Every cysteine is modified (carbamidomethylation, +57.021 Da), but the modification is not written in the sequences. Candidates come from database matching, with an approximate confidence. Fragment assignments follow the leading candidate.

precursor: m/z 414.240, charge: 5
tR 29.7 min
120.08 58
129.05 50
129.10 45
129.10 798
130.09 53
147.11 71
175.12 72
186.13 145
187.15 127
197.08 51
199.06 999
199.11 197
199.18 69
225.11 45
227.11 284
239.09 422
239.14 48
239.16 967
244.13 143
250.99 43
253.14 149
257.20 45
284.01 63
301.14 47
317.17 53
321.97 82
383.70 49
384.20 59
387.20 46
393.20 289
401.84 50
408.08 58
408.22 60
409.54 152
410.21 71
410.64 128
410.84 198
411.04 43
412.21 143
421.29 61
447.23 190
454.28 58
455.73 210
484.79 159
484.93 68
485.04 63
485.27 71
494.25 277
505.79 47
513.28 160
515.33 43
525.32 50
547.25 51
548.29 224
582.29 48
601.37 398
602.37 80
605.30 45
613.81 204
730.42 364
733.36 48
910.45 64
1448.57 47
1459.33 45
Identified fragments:
y1 175.12
int. MGK 317.17
y7(2+) 383.70
y3 393.20
y12(3+) 409.54
parent-H2O(5+) 410.64
parent-NH3(5+) 410.84
parent-NH3(5+) iso1 411.04
y8(2+) 412.21
b7(2+) 421.29
y13(3+) 447.23
y9(2+) 455.73
y14(3+) 484.93
y14(3+) iso1 485.27
y4 494.25
b9(2+) 515.33
b15(3+) 525.32
y11(2+) 548.29
y12-NH3(2+) 605.30
y12(2+) 613.81
y9 910.45
Assignment: MKKKVLLMGKSGSGKTSMR (99%)
Molecular formula: C87H163N27O24S3
Calculated mass: 2066.1526 Da

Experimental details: Sample: Homo sapiens. MS/MS fragmentation: HCD.